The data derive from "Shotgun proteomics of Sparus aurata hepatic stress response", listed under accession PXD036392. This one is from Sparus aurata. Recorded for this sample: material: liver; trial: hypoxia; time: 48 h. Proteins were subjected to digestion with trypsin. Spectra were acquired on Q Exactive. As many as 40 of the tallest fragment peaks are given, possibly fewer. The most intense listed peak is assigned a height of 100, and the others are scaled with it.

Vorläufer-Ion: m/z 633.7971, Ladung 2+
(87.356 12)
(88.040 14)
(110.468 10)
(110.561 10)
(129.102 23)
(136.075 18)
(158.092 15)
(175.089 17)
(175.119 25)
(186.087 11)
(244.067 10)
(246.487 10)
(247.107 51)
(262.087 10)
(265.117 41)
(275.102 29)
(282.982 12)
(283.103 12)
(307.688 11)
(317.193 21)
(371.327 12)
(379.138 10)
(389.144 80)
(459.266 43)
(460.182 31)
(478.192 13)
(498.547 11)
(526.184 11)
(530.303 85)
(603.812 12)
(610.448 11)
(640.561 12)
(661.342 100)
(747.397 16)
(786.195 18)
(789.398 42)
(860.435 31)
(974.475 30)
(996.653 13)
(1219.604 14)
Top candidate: EYNAQMAAAAAR (prob. 0.99)
Calculated monoisotopic mass: 1265.5823 Da
Precursor mass error: -2.1 ppm
Backbone bonds with an ion: 8 of 11
Fragment assignments:
136.075 imm(Y)
158.092 y1-NH3
175.119 y1
186.087 NA internal
265.117 a2
275.102 b2-H2O
317.193 y3
389.144 b3-H2O
459.266 y5
460.182 b4-H2O
478.192 b4
530.303 y6
661.342 y7
789.398 y8
860.435 y9
974.475 y10